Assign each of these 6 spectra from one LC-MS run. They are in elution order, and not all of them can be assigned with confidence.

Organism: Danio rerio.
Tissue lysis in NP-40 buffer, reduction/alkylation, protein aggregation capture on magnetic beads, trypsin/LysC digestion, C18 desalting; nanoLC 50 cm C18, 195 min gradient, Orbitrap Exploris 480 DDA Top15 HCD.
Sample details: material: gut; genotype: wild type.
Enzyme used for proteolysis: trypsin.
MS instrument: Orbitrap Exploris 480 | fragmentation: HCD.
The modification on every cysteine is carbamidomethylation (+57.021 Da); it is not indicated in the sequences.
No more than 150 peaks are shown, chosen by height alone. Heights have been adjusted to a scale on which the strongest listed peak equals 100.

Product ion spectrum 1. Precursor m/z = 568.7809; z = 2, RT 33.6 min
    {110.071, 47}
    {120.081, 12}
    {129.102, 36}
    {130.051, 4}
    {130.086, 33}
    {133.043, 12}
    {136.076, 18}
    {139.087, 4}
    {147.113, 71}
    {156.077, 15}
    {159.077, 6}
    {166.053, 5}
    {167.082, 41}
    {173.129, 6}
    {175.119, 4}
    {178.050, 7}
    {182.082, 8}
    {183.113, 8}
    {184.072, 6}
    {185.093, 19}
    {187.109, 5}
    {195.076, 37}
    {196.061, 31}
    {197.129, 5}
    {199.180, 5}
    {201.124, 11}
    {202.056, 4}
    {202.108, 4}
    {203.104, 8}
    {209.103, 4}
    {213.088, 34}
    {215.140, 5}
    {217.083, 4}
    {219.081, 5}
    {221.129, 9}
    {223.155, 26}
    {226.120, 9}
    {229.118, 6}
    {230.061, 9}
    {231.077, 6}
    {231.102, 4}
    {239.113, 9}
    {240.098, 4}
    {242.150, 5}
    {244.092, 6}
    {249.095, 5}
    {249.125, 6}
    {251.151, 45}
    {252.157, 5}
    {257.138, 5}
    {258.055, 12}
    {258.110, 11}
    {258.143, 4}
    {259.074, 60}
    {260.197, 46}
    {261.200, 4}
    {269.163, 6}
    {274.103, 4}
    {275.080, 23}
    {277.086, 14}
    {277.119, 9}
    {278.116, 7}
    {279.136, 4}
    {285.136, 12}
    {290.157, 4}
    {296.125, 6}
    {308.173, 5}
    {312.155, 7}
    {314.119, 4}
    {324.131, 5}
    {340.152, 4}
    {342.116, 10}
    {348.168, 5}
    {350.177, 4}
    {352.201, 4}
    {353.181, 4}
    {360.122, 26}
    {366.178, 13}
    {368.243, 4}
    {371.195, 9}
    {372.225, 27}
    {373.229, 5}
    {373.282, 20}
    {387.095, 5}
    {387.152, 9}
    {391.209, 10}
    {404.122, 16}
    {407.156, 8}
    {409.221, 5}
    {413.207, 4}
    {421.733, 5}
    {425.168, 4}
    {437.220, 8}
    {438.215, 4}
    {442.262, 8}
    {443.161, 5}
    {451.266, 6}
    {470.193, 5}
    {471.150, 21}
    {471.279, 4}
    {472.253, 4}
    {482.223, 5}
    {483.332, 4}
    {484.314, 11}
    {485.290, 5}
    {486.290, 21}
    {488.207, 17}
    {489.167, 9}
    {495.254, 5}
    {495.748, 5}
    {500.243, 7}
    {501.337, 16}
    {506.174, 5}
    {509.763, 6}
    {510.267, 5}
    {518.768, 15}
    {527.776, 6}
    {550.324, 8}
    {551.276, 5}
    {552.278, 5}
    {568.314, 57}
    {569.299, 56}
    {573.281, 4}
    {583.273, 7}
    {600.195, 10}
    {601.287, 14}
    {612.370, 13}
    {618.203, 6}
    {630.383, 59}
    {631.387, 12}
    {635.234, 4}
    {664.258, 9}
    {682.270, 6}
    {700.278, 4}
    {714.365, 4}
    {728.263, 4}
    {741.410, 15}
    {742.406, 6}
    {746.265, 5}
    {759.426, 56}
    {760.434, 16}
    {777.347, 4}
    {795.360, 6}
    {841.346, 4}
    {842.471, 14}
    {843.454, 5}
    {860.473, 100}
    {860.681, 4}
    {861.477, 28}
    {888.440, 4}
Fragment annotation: 147.113 is y1+ +K, 260.197 is y2+ +I, 373.282 is y3+ +I, 501.337 is y4+ +Q, 630.383 is y5+ +E, 759.426 is y6+ +E, 860.473 is y7+ +T, 277.086 is b2+ +EM(+15.99), 129.102 is y1-H2O+, 130.086 is y1-NH3+, 483.332 is y4-H2O+, 484.314 is y4-NH3+, 612.370 is y5-H2O+, 741.410 is y6-H2O+, 843.454 is y7-NH3+, 421.733 is y7-H2O++, 495.254 is y8-H2O++, 495.748 is y8-NH3++, 213.088 is b2-CH4SO+, 259.074 is b2-H2O+, 360.122 is b3-H2O+, 489.167 is b4-H2O+, 618.203 is b5-H2O+, 700.278 is b6-CH4SO+, 746.265 is b6-H2O+, 353.181 is int EQI-H2O, 371.195 is int EQI, 387.152 is int EEQ, 261.200 is y2+ isotope, 631.387 is y5+ isotope, 760.434 is y6+ isotope, 861.477 is y7+ isotope
Putative peptide: EM(+15.99)TEEQIIK - confident, 99%
Modifications: oxidation on M2; Molecular formula: C47H81N11O19S; Calculated mass: 1135.5431 Da; Precursor error: +3.7 ppm

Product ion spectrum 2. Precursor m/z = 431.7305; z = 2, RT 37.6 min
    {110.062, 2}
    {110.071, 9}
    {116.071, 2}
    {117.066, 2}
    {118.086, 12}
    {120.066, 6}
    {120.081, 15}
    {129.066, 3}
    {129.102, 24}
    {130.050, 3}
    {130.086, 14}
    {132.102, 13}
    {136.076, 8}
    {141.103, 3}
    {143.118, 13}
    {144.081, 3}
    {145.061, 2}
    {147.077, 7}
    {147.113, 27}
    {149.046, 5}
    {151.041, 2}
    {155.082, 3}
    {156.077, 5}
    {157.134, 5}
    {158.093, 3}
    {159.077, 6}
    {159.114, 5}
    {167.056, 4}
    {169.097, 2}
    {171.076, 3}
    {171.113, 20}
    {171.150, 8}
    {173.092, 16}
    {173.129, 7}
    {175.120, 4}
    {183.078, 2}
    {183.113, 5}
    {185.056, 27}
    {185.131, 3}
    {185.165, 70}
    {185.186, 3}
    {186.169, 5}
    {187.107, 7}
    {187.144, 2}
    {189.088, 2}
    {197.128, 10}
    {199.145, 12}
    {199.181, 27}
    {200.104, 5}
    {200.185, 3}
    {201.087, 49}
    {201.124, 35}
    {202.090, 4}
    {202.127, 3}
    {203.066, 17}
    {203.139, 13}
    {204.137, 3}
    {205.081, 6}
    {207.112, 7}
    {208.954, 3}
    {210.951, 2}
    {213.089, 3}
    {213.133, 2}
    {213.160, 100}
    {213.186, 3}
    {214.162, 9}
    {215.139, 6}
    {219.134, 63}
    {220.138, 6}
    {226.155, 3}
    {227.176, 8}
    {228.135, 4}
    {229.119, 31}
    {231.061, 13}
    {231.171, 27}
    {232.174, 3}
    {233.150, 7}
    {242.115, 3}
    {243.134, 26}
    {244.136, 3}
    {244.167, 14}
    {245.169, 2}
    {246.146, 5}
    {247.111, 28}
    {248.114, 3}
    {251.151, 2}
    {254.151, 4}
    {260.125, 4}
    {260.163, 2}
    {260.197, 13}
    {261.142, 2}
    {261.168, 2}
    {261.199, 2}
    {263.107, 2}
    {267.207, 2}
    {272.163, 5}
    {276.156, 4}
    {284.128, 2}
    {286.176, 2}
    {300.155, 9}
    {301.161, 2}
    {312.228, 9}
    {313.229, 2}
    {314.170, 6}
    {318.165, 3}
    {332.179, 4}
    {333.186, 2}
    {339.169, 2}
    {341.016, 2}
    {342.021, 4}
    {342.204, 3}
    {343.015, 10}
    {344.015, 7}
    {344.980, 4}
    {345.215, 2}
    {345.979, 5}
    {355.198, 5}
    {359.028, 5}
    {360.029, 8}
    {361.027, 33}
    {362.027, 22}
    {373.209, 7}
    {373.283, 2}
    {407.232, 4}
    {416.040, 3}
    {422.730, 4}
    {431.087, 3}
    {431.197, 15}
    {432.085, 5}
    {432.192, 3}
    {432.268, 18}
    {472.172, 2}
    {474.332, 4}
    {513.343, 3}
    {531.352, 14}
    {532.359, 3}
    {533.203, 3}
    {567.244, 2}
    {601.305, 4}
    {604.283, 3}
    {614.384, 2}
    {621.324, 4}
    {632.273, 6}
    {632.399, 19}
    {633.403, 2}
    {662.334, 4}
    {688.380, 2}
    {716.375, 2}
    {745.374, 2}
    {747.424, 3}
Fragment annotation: 147.113 is y1+ +K, 260.197 is y2+ +I, 373.283 is y3+ +L, 474.332 is y4+ +T, 531.352 is y5+ +G, 632.399 is y6+ +T, 747.424 is y7+ +D, 231.061 is b2+ +DD, 129.102 is y1-H2O+, 130.086 is y1-NH3+, 513.343 is y5-H2O+, 614.384 is y6-H2O+, 472.172 is b5-H2O+, 203.066 is a2+, 422.730 is parent-H2O++, 261.199 is y2+ isotope, 532.359 is y5+ isotope, 633.403 is y6+ isotope
Putative peptide: DDTGTLIK - probable, 90%
Modifications: none; Molecular formula: C36H63N9O15; Calculated mass: 861.4444 Da; Precursor error: +2.4 ppm

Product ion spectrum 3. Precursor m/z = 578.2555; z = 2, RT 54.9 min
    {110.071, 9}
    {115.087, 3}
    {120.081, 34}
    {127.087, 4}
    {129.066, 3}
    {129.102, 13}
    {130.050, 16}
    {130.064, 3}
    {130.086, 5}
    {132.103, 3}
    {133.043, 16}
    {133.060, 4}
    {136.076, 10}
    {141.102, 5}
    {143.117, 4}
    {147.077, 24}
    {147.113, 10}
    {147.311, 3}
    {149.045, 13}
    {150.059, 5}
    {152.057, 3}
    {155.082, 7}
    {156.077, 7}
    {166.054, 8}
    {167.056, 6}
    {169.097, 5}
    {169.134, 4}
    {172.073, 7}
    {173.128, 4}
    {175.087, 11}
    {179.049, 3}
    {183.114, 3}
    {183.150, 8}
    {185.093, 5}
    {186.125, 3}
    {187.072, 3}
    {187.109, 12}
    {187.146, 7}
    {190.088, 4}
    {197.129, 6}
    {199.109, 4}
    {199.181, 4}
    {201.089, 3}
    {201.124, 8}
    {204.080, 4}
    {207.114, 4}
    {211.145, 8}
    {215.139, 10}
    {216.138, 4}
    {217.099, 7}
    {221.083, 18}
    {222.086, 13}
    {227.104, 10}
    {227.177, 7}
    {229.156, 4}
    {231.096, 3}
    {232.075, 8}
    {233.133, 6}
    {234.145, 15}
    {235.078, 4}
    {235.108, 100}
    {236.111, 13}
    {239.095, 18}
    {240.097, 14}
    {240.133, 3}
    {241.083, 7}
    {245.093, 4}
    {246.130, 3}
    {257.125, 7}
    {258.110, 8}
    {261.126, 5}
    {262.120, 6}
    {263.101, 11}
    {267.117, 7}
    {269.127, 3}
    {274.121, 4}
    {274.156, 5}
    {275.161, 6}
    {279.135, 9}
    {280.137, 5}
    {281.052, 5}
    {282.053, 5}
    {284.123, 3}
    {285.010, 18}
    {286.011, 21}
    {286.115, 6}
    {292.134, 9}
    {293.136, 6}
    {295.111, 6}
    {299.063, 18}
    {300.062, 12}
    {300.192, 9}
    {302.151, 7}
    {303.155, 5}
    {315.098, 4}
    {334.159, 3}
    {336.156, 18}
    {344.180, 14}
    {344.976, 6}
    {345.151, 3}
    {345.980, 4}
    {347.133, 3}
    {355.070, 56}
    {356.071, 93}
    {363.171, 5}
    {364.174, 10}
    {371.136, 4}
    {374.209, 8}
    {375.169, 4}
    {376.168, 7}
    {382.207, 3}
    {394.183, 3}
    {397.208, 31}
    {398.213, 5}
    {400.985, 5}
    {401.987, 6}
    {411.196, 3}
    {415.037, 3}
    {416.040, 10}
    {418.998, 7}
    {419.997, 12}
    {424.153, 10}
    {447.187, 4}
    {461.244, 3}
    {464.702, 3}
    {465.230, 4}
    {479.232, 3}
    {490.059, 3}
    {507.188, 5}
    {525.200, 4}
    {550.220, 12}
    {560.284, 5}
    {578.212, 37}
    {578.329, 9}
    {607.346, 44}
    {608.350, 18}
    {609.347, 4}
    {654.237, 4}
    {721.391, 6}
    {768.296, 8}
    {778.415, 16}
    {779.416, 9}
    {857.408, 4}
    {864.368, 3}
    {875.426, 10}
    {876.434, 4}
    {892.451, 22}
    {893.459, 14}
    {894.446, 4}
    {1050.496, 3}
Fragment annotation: no assignments
Putative peptide: none found

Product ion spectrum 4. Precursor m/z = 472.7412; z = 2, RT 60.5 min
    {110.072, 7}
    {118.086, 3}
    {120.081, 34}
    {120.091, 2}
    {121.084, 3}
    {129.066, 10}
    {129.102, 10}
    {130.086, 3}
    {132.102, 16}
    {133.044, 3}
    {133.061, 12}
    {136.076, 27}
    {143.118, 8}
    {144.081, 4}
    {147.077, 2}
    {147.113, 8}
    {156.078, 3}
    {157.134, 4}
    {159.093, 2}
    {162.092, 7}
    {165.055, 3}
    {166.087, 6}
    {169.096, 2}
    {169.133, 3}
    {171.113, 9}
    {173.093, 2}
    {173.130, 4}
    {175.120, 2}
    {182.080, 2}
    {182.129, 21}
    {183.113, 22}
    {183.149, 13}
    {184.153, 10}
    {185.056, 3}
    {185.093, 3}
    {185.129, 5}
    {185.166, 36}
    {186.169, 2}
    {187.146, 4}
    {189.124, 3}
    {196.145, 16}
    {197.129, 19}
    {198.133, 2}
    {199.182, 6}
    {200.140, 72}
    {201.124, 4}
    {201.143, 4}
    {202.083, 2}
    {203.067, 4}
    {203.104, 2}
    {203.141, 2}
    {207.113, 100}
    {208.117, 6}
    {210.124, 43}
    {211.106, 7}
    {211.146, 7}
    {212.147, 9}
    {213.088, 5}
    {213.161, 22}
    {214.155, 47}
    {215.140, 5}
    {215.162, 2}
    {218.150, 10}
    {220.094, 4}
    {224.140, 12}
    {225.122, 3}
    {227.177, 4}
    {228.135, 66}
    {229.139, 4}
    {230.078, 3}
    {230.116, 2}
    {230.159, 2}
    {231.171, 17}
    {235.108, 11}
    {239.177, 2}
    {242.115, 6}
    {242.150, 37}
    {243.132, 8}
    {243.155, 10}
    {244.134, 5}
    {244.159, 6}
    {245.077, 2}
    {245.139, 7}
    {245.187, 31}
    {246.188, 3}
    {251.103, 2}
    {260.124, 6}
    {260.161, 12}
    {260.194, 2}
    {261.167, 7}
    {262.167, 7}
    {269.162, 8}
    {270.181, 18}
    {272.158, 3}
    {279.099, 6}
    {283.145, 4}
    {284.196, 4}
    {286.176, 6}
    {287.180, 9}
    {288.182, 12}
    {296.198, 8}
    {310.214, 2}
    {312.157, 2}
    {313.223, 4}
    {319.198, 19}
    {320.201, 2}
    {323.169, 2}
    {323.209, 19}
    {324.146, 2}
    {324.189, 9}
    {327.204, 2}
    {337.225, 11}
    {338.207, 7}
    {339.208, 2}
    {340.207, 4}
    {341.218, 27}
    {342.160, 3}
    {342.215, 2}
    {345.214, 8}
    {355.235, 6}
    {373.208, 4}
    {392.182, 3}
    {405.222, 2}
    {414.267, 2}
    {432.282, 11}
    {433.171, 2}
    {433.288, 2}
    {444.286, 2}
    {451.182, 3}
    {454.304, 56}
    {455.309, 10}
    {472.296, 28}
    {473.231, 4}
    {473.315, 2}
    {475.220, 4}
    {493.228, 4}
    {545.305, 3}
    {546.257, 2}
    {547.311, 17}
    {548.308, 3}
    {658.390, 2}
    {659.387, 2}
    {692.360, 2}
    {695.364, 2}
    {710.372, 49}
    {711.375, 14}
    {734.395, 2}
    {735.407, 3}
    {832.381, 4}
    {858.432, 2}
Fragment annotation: 147.113 is y1+ +K, 218.150 is y2+ +A, 319.198 is y3+ +T, 432.282 is y4+ +I, 547.311 is y5+ +D, 710.372 is y6+ +Y, 235.108 is b2+ +SF, 129.102 is y1-H2O+, 130.086 is y1-NH3+, 200.140 is y2-H2O+, 201.124 is y2-NH3+, 414.267 is y4-H2O+, 692.360 is y6-H2O+, 207.113 is a2+, 286.176 is int ITA, 392.182 is int YDI, 493.228 is int YDIT, 120.081 is imm(F), 136.076 is imm(Y), 121.084 is imm(F) isotope, 201.143 is y2-H2O+ isotope, 208.117 is a2+ isotope, 320.201 is y3+ isotope, 433.288 is y4+ isotope, 711.375 is y6+ isotope
Putative peptide: SFYDITAK - probable, 90%
Modifications: none; Molecular formula: C44H65N9O14; Calculated mass: 943.4651 Da; Precursor error: +2.9 ppm

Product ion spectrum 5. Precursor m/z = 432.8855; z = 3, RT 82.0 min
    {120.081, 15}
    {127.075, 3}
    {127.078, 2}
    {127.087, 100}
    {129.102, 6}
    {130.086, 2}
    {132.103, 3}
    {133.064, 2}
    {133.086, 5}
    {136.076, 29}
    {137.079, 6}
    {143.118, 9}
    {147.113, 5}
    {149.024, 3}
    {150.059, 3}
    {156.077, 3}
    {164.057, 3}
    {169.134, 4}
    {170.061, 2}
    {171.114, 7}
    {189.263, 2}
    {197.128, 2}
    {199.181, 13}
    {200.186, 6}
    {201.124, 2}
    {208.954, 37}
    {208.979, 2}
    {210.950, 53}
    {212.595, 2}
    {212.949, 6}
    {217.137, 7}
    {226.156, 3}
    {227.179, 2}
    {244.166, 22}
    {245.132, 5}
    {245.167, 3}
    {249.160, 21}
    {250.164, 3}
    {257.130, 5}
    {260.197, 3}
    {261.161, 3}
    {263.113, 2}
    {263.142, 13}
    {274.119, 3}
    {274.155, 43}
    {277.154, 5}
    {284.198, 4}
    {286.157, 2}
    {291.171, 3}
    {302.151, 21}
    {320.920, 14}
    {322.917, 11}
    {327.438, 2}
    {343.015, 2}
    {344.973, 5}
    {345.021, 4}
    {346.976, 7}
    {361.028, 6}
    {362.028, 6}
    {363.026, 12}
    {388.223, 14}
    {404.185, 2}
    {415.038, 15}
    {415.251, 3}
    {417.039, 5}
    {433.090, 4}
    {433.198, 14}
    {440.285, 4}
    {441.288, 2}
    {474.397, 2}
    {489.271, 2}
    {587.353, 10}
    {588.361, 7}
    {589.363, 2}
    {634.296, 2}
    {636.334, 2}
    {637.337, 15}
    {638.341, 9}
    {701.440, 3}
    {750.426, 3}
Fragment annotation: no assignments
Putative peptide: no confident match

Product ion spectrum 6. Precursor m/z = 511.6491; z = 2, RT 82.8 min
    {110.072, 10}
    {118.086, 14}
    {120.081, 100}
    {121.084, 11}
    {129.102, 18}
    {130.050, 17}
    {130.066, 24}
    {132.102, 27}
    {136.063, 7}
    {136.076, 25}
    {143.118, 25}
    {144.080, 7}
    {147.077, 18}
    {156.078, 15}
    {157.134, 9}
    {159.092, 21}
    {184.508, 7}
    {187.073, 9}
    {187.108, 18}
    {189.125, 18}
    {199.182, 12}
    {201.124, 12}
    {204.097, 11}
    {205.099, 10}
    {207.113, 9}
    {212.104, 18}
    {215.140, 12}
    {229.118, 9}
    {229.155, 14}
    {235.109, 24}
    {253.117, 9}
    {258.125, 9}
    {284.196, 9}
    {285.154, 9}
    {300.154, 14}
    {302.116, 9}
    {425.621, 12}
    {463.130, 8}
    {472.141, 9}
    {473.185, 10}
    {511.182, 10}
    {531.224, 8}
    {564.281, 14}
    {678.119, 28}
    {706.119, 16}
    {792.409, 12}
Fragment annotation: no assignments
Putative peptide: no confident match